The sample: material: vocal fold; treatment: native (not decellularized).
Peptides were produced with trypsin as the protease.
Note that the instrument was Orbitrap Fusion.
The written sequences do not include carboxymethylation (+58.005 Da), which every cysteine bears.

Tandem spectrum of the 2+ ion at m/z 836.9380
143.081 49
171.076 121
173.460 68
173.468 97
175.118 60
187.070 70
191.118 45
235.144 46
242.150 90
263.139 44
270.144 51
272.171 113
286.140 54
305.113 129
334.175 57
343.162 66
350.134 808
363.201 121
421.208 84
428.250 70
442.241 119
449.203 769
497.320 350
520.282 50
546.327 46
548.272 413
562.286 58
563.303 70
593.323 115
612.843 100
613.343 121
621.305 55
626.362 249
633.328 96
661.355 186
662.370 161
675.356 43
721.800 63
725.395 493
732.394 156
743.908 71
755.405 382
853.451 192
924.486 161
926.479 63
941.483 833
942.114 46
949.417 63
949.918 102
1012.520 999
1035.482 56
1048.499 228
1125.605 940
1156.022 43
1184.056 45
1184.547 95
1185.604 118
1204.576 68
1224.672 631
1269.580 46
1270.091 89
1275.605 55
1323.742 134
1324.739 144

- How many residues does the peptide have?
  It contains 14 residues.

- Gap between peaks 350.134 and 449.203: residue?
  The difference is 99.069, which corresponds to valine (V), residue mass 99.068.

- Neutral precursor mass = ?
  Using (m/z − 1.00728) × 2, the mass is 1671.861 Da.

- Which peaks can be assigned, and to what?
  [(175.118, "y_1 +R"), (272.171, "y_2 +P"), (497.320, "y_4 +PK"), (626.362, "y_5 +E"), (755.405, "y_6 +E"), (941.483, "y_7 +W"), (1012.520, "y_8 +A"), (1125.605, "y_9 +L"), (563.303, "y_9(2+)"), (1224.672, "y_10 +V"), (612.843, "y_10(2+)"), (1323.742, "y_11 +V"), (662.370, "y_11(2+)"), (743.908, "y_12(2+) +Y"), (187.070, "b_2 +DA"), (350.134, "b_3 +Y"), (449.203, "b_4 +V"), (548.272, "b_5 +V"), (661.355, "b_6 +L"), (732.394, "b_7 +A"), (421.208, "a_4"), (235.144, "int(YV-CO)"), (263.139, "int(YV)"), (334.175, "int(AYV)"), (613.343, "y_10(2+) iso1"), (1324.739, "y_11 iso1")]

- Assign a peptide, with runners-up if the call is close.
  DAYVVLAWEEPKPR, 0.99

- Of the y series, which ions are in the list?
  y1, y2, y4, y5, y6, y7, y8, y9, y10, y11 and y12.

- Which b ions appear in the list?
  b2, b3, b4, b5, b6 and b7.